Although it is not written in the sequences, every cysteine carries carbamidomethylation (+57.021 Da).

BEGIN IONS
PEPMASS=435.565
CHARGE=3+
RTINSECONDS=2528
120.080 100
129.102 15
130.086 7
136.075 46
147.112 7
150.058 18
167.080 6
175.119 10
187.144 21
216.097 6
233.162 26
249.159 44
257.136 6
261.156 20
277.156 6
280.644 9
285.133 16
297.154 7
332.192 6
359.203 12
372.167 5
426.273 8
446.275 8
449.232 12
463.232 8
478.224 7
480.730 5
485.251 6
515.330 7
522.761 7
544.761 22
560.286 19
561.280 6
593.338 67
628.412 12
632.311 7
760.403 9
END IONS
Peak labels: [(147.112, "y1 +K"), (332.192, "y3 +AN"), (463.232, "y4 +M"), (560.286, "y5 +P"), (280.644, "y5²⁺"), (760.403, "y7 +SL"), (449.232, "y8²⁺ +H"), (261.156, "b2 +FL"), (632.311, "b5 +FHS"), (522.761, "b9²⁺"), (129.102, "y1-H2O"), (130.086, "y1-NH3"), (233.162, "a2"), (372.167, "FHS internal"), (485.251, "LFHS internal"), (120.080, "immonium F")]
Best match: FLFHSLPMANK
Conf.: 0.99
Elemental formula: C62H93N15O14S
Matched intensity: 44%
Cleavages seen: 9 of 10
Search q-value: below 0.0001
Source protein: Bromo domain-containing protein (swsn-9, Q17581)
Taxon: Caenorhabditis elegans

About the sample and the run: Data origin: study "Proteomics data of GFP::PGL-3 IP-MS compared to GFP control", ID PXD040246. This sample is of Caenorhabditis elegans origin. Protein cleavage by trypsin. Which instrument and fragmentation? Orbitrap Exploris 480 and HCD.